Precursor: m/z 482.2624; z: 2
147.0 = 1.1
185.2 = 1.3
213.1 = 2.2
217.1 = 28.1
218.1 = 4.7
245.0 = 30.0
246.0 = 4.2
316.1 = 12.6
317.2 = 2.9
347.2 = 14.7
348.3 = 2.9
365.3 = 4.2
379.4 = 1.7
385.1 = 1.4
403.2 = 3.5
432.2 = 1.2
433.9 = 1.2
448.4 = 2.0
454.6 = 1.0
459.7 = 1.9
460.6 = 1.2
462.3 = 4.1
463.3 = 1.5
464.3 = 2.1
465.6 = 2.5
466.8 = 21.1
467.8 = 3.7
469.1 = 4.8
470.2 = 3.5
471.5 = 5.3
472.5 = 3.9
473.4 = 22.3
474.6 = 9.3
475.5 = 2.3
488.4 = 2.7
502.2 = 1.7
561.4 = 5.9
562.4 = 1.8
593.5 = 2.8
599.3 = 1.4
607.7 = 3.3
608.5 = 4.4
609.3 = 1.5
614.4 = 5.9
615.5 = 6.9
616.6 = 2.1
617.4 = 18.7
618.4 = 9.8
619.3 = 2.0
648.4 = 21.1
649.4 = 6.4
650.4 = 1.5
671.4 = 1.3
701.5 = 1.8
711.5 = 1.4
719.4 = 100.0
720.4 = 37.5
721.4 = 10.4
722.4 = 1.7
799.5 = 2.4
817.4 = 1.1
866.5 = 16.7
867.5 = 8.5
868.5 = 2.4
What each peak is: y3 +SIK = 347.2; y4 +D = 462.3; y5 +V = 561.4; y6 +S = 648.4; y7 +A = 719.4; y8 +F = 866.5; b2 +PF = 245.0; b3 +A = 316.1; b4 +S = 403.2; b5 +V = 502.2; b6 +D = 617.4; b8 +SI = 817.4; b8-18 = 799.5; a2 = 217.1; precursor-18(2+) = 473.4; y4+i = 463.3; y5+i = 562.4; b6+i = 618.4; y6+i = 649.4; y7+i = 720.4; y8+i = 867.5
Top hit: PFASVDSIK (secure)
Mods: none; Chemical formula: C44H70N10O14; Precursor mass error: +3.1 ppm; Intensity explained: 70%; Cleavages seen: 7 of 8; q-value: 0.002; Neutral mass: 962.510 Da; Specificity: one end was not made by the enzyme; Residues whose order the peaks leave open: S7-I8

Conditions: The study's record names Streptococcus agalactiae FSL S3-026 and Streptococcus dysgalactiae subsp. equisimilis SK1249. The proteins had been digested by trypsin. Fragment m/z values are accurate only to about 0.5.